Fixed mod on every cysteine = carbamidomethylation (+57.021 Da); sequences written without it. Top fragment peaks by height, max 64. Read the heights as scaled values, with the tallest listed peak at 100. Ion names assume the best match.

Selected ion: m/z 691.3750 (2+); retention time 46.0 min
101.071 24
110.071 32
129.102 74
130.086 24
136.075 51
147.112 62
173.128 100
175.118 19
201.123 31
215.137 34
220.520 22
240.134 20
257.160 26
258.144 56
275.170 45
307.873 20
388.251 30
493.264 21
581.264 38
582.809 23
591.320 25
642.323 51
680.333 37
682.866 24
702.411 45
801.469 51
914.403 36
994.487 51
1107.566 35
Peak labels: {"147.112": "y(1)", "275.170": "y(2)", "388.251": "y(3)", "702.411": "y(6)", "801.469": "y(7)", "591.320": "y(10) 2+", "201.123": "b(2)", "581.264": "b(5)", "680.333": "b(6)", "994.487": "b(9)", "1107.566": "b(10)", "129.102": "y(1)-H2O", "130.086": "y(1)-NH3", "257.160": "y(2)-H2O", "258.144": "y(2)-NH3", "582.809": "y(10)-NH3 2+", "173.128": "a(2)", "682.866": "p-NH3 2+", "101.071": "immonium Q", "110.071": "immonium H"}
Best match: TVENHVSNILQK, 0.99
Mods: none; Chemical formula: C59H100N18O20; Bonds covered: 6 of 11; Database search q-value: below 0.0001; Neutral mass: 1380.735 Da; Order taken from the database: T1-V2, E3-H5, S7-I9

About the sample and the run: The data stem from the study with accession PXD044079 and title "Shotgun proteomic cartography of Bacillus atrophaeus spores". The sample was prepared from Bacillus atrophaeus ATCC 9372. Sample conditions: strain: ATCC 9372; material: spores; extract: SDS-PAGE single band, trypsin digest. Protein cleavage by trypsin. MS/MS acquired on Q Exactive HF.